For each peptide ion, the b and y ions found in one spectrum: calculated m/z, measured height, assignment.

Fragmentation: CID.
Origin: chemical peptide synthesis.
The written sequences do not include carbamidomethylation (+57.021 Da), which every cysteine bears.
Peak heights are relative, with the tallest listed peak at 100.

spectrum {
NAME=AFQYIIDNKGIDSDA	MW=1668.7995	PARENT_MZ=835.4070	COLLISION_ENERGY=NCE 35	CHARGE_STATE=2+
m/z	abundance	ion
292.114	5	y3
347.171	10	b3
353.174	1	y7^2+
407.141	16	y4
410.196	1	y8^2+
510.235	23	b4
520.225	2	y5
524.251	1	y10^2+
547.287	1	b9^2+
575.798	2	b10^2+
577.246	9	y6
580.793	2	y11^2+
623.319	45	b5
632.340	10	b11^2+
662.325	1	y12^2+
689.854	16	b12^2+
705.341	9	y7
726.354	12	y13^2+
733.370	41	b13^2+
736.403	43	b6
790.883	100	b14^2+
799.888	5	y14^2+
819.384	19	y8
851.430	9	b7
934.411	61	y9
965.473	6	b8
1047.495	68	y10
1093.568	16	b9
1150.589	11	b10
1160.579	19	y11
1263.673	75	b11
1323.643	14	y12
1378.700	20	b12
1451.701	1	y13
1465.732	3	b13
}

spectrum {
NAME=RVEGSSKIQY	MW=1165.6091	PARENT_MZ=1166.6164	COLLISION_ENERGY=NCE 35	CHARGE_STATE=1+
m/z	abundance	ion
385.219	1	b3
442.241	2	b4
551.319	1	y4
638.351	2	y5
725.383	7	y6
744.400	13	b7
782.404	3	y7
911.447	1	y8
985.543	100	b9
1010.515	1	y9
}

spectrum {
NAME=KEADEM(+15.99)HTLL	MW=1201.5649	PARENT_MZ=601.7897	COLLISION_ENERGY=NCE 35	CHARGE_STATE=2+
m/z	abundance	ion
245.186	5	y2
258.145	5	b2
287.129	1	b5^2+
329.182	4	b3
346.234	2	y3
360.647	2	b6^2+
380.189	1	y6^2+
429.177	8	b7^2+
437.702	1	y7^2+
444.209	16	b4
473.221	4	y8^2+
479.700	52	b8^2+
483.293	9	y4
536.242	100	b9^2+
573.251	15	b5
630.328	3	y5
720.287	4	b6
759.371	6	y6
857.346	9	b7
874.398	2	y7
945.435	7	y8
958.393	7	b8
1071.478	1	b9
1074.477	9	y9
}

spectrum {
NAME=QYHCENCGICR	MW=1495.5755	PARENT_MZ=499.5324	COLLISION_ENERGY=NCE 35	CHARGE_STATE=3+
m/z	abundance	ion
168.078	1	y2^2+
175.119	8	y1
215.098	1	b3^2+
224.620	4	y3^2+
253.131	4	y4^2+
292.129	1	b2
295.113	1	b4^2+
333.147	28	y5^2+
335.150	86	y2
359.634	4	b5^2+
390.168	13	y6^2+
416.656	42	b6^2+
429.188	4	b3
448.234	43	y3
454.689	3	y7^2+
505.255	100	y4
525.182	13	b8^2+
534.705	24	y8^2+
581.724	10	b9^2+
589.219	3	b4
603.234	11	y9^2+
661.739	4	b10^2+
665.286	36	y5
684.766	7	y10^2+
718.261	5	b5
779.329	12	y6
832.304	8	b6
908.371	2	y7
992.335	1	b7
1049.356	1	b8
1068.402	1	y8
1162.440	1	b9
}

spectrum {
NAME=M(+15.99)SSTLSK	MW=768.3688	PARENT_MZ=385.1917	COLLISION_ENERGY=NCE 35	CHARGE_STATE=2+
m/z	abundance	ion
147.113	24	y1
224.642	1	y4^2+
234.145	70	y2
235.075	48	b2
268.158	3	y5^2+
311.674	5	y6^2+
322.107	20	b3
347.229	21	y3
423.154	3	b4
448.277	26	y4
535.309	100	y5
536.238	27	b5
622.341	53	y6
623.271	21	b6
}

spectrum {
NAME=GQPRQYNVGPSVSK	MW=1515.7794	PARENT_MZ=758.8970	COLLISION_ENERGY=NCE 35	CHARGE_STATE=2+
m/z	abundance	ion
234.145	11	y2
283.140	1	b3
333.213	8	y3
337.198	1	y7^2+
394.219	1	y8^2+
420.245	3	y4
439.241	8	b4
472.241	1	b8^2+
475.751	1	y9^2+
517.298	26	y5
549.278	3	b10^2+
567.300	8	b5
574.320	71	y6
592.794	6	b11^2+
642.328	8	b12^2+
666.357	90	y12^2+
673.388	20	y7
685.844	7	b13^2+
730.363	30	b6
730.386	30	y13^2+
787.431	14	y8
844.406	39	b7
943.474	100	b8
950.494	7	y9
1000.496	70	b9
1078.553	7	y10
1097.549	3	b10
1184.581	12	b11
1234.654	1	y11
1283.649	45	b12
1331.707	15	y12
1370.681	12	b13
}

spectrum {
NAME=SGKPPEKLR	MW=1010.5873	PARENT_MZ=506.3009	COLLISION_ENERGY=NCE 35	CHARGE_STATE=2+
m/z	abundance	ion
145.061	1	b2
175.119	3	y1
234.134	1	b5^2+
273.156	7	b3
273.174	7	y4^2+
288.203	1	y2
321.700	2	y5^2+
370.208	35	b4
370.227	35	y6^2+
416.298	5	y3
419.245	1	b8^2+
434.274	12	y7^2+
462.785	2	y8^2+
467.261	1	b5
545.341	2	y4
596.304	2	b6
642.393	10	y5
724.399	1	b7
739.446	100	y6
837.483	2	b8
867.541	1	y7
}

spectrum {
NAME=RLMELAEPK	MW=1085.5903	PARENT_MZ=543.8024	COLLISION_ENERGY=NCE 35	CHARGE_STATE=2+
m/z	abundance	ion
244.166	41	y2
265.641	1	b4^2+
270.192	1	b2
279.168	1	y5^2+
322.183	1	b5^2+
343.690	1	y6^2+
357.702	1	b6^2+
373.208	1	y3
401.233	1	b3
409.210	1	y7^2+
422.223	1	b7^2+
444.245	1	y4
465.752	1	y8^2+
470.750	1	b8^2+
530.276	7	b4
557.329	5	y5
643.360	5	b5
686.372	2	y6
714.397	14	b6
817.412	1	y7
843.439	100	b7
930.496	2	y8
940.492	1	b8
}

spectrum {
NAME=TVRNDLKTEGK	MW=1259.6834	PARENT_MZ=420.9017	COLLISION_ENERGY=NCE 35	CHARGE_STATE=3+
m/z	abundance	ion
147.113	2	y1
167.092	1	y3^2+
201.123	2	b2
204.134	15	y2
236.137	1	b4^2+
281.663	4	y5^2+
293.651	1	b5^2+
333.177	1	y3
338.205	100	y6^2+
350.193	2	b6^2+
357.224	1	b3
414.240	33	b7^2+
434.225	18	y4
452.740	1	y8^2+
464.764	4	b8^2+
471.267	6	b4
529.285	35	b9^2+
530.791	9	y9^2+
557.796	6	b10^2+
562.320	7	y5
580.325	6	y10^2+
586.294	60	b5
675.404	1	y6
699.378	7	b6
790.430	1	y7
827.473	1	b7
904.473	1	y8
}

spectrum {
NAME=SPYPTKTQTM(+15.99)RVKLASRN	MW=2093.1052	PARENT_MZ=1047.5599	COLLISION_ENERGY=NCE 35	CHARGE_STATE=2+
m/z	abundance	ion
348.155	1	b3
376.194	1	y3
445.208	1	b4
447.231	2	y4
546.256	1	b5
560.315	2	y5
674.351	2	b6
688.410	4	y6
767.906	2	b13^2+
774.936	2	y13^2+
787.478	4	y7
859.967	4	b15^2+
873.986	11	y15^2+
903.457	8	b8
903.483	8	b16^2+
943.580	8	y8
955.517	49	y16^2+
981.533	100	b17^2+
1004.044	11	y17^2+
1004.505	3	b9
1307.641	3	b11
1406.710	2	b12
1534.805	2	b13
1548.864	1	y13
1647.889	2	b14
}